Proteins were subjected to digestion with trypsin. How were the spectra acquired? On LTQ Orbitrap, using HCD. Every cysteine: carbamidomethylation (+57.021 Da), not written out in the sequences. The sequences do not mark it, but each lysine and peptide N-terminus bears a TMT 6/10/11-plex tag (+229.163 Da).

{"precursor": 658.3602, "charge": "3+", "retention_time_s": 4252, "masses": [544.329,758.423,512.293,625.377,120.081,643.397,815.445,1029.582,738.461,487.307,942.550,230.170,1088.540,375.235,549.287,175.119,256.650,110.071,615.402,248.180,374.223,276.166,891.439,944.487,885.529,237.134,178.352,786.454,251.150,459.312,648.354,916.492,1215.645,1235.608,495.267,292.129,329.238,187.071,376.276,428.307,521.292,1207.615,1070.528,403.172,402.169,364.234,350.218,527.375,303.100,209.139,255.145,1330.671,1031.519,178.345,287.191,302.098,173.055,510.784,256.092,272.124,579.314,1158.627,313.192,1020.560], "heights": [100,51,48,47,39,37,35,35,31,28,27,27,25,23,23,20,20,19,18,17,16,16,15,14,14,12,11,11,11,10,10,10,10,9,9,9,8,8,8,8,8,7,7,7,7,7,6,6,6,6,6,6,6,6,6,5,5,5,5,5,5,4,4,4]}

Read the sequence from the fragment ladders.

Precursor m/z = 658.3602, charge = 3+, neutral mass = 1972.059 Da.

Start at 19.018 (water plus a proton) and follow the y series from the C-terminus:
y1 175.119: +156.101 = R
y2 276.166: +101.047 = T
y3 375.235: +99.069 = V
y4 512.293: +137.058 = H
y5 625.377: +113.084 = L/I
y6 738.461: +113.084 = L/I
y7 885.529: +147.068 = F
y8 942.550: +57.021 = G
y9 1029.582: +87.032 = S
y10 1158.627: +129.045 = E
y11 1215.645: +57.018 = G
y12 1330.671: +115.026 = D
What remains between the final y ion and the whole peptide (MH+)? 642.40 = unidentified residues

Reading from the N-terminal end, the b series starts at a proton (1.007):
b1 287.191: +286.184 = G with the terminal +229.16
b2 374.223: +87.032 = S
b3 487.307: +113.084 = L/I
b4 544.329: +57.022 = G
b5 643.397: +99.068 = V
b6 758.423: +115.026 = D
b7 815.445: +57.022 = G
b8 944.487: +129.042 = E
b9 1031.519: +87.032 = S
b10 1088.540: +57.021 = G
b11 1235.608: +147.068 = F

Peptide matched to the spectrum: GSLGVDGESGFLLHVTR, computed mass 1972.058 Da. These steps cannot tell L from I.

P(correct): 0.99
Peak assignments:
* 110.071 = H immonium
* 120.081 = F immonium
* 173.055 = internal-DG
* 175.119 = y1
* 187.071 = internal-GE
* 209.139 = internal-HV-CO
* 230.170 = whole tag
* 237.134 = internal-HV
* 251.150 = internal-LH
* 256.650 = y4++
* 272.124 = internal-GVD
* 276.166 = y2
* 287.191 = b1
* 292.129 = internal-SGF
* 302.098 = internal-DGE
* 313.192 = y5++
* 350.218 = internal-LHV
* 364.234 = internal-LLH
* 374.223 = b2
* 375.235 = y3
* 459.312 = a3
* 487.307 = b3
* 495.267 = y4-NH3
* 512.293 = y4
* 544.329 = b4
* 615.402 = a5
* 625.377 = y5
* 643.397 = b5
* 738.461 = y6
* 758.423 = b6
* 815.445 = b7
* 885.529 = y7
* 916.492 = a8
* 942.550 = y8
* 944.487 = b8
* 1029.582 = y9
* 1031.519 = b9
* 1070.528 = b10-H2O
* 1088.540 = b10
* 1158.627 = y10
* 1207.615 = a11
* 1215.645 = y11
* 1235.608 = b11
* 1330.671 = y12